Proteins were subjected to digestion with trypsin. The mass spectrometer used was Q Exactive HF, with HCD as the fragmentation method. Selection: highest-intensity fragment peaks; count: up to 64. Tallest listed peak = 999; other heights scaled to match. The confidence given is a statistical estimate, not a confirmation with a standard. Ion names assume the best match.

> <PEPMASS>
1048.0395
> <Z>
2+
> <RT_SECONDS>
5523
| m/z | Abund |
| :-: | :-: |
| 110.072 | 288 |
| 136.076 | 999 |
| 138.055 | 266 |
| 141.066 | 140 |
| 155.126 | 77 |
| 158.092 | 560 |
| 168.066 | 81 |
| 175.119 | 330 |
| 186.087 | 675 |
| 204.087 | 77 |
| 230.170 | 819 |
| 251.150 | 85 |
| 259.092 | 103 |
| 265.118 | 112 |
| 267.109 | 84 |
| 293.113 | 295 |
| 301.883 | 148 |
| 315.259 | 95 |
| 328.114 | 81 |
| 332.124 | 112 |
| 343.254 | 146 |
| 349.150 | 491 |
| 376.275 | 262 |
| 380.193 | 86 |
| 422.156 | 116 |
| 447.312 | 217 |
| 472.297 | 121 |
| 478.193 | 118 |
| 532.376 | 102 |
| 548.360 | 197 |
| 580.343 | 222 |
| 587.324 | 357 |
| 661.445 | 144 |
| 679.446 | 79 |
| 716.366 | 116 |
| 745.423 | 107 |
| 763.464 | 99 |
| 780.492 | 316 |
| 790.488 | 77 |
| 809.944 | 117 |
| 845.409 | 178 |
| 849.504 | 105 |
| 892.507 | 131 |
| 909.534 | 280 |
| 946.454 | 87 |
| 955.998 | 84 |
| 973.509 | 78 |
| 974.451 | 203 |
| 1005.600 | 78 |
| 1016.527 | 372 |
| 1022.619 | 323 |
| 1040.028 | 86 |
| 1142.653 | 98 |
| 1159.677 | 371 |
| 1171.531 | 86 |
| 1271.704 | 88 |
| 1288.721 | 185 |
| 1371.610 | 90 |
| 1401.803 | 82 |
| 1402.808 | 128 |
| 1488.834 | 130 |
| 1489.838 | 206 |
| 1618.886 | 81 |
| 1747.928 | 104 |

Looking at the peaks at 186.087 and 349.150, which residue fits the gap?
The spacing comes out at 163.063. That corresponds to tyrosine (Y), residue mass 163.063.

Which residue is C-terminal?
Arginine, i.e. R.

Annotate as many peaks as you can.
175.119 [y1]; 532.376 [y2]; 679.446 [y3]; 780.492 [y4]; 909.534 [y5]; 1022.619 [y6]; 1159.677 [y7]; 580.343 [y7^2+]; 1288.721 [y8]; 1401.803 [y9]; 1488.834 [y10]; 186.087 [b2]; 349.150 [b3]; 478.193 [b4]; 763.464 [y4-NH3]; 892.507 [y5-NH3]; 1005.600 [y6-NH3]; 1142.653 [y7-NH3]; 1271.704 [y8-NH3]; 332.124 [b3-NH3]; 158.092 [a2]; 251.150 [HL internal]; 259.092 [EE internal]; 265.118 [YE-CO internal]; 267.109 [EH internal]; 293.113 [YE internal]; 380.193 [LEH internal]; 422.156 [YEE internal]; 110.072 [Imm-H]; 136.076 [Imm-Y]; 230.170 [intact tag]; 1402.808 [y9 M+1]; 1489.838 [y10 M+1]

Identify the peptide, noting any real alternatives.
NAYEESLEHLETFK[TMT6plex]R 99%